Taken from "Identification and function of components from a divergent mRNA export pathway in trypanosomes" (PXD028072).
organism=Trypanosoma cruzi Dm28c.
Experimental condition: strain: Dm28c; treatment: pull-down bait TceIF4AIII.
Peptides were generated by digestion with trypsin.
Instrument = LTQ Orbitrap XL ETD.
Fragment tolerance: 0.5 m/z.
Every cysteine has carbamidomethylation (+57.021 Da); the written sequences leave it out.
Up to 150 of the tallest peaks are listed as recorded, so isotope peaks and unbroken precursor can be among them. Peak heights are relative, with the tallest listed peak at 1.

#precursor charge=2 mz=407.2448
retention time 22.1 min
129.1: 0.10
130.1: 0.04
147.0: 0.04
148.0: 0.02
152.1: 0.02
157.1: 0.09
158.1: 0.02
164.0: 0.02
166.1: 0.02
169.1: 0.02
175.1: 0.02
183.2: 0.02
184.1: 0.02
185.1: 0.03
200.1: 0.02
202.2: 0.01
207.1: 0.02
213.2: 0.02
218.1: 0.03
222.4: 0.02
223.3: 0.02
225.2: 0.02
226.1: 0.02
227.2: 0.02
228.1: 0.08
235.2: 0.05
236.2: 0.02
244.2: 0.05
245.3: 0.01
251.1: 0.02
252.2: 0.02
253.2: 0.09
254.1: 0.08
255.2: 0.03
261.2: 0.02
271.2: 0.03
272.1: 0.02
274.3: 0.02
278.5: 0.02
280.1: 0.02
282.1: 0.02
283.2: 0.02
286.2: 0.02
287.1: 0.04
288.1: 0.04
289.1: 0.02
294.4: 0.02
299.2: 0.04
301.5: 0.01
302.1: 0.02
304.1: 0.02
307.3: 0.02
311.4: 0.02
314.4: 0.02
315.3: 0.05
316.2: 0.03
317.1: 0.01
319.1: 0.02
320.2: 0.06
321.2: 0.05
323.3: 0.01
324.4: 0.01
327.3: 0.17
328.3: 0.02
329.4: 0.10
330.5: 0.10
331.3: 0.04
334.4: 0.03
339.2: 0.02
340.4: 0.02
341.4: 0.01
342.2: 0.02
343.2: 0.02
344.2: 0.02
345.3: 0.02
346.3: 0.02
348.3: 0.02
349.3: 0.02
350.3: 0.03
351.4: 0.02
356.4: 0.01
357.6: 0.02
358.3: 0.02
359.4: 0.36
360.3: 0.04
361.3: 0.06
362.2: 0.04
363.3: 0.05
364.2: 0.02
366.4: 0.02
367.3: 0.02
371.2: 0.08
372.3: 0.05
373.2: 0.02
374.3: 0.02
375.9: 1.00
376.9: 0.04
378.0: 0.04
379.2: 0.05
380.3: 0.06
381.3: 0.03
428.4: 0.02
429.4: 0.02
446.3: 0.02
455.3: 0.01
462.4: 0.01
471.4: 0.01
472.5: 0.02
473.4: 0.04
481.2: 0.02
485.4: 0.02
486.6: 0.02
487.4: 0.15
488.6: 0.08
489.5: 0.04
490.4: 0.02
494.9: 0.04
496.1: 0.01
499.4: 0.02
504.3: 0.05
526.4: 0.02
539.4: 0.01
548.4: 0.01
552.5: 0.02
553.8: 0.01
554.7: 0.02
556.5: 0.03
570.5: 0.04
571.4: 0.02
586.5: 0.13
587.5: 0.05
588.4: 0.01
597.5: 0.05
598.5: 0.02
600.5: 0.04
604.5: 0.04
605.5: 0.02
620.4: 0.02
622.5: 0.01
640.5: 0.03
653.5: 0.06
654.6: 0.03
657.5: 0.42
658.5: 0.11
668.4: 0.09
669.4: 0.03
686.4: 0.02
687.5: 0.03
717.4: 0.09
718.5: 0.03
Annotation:
129.1  a2 or y1-H2O
157.1  b2
228.1  b3
315.3  y3
327.3  b4
329.4  y7++
428.4  b5
487.4  y5
570.5  b7
586.5  y6
587.5  y6 iso1
657.5  y7
658.5  y7 iso1
Matches:
  GVAVTAAPK (0.99)
Modifications: none | Chemical formula: C36H64N10O11 | Calculated mass: 812.4756 Da | Mass error: -0.7 ppm | Matched intensity: 22% | Bond coverage: 6 of 8 | From protein: Ribosomal protein L13 (TCDM_02783, V5B599) | Protein positions: 453-461 | Species: Trypanosoma cruzi | Stretches of unproven order: G1-V2, P8-K9